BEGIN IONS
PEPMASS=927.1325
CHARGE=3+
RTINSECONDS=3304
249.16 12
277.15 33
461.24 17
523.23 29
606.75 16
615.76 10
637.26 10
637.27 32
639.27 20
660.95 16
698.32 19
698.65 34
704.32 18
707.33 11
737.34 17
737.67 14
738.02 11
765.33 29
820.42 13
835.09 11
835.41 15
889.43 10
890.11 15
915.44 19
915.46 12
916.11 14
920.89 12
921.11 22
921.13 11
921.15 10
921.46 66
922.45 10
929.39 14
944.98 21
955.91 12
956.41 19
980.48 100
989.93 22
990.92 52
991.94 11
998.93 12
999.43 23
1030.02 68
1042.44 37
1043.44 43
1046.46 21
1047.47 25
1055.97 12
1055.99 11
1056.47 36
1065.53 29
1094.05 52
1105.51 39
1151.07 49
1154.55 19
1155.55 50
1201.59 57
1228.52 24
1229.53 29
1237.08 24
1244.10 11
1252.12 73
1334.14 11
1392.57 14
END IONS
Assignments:
- a2, 249.16
- b2, 277.15
- b4-H2O, 461.24
- b7-NH3, 704.32
- b8, 820.42
- y24 3+, 889.43
- parent-H2O 3+, 921.13
- y17 2+, 980.48
- y18 2+, 1030.02
- y19 2+, 1065.53
- y20 2+, 1094.05
- y21 2+, 1151.07
- y22 2+, 1201.59
- y23 2+, 1252.12
First choice: IYTTNGAVADYFSTYGVLDVSNPRR
Est. probability: 90%
Could also be: none close
Elemental formula: C124H187N33O40
Monoisotopic mass: 2778.3613 Da
Intensity explained: 34%
Backbone bonds with an ion: 8 of 24
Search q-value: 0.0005

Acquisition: The sample was taken from Candidatus Lokiarchaeum ossiferum. Conditions of this sample: material: formaldehyde-crosslinked cell lysate; treatment: IgG beads (control); extract: immunoprecipitation, on-bead digest. Cleavage enzyme: trypsin. Instrument used: timsTOF HT.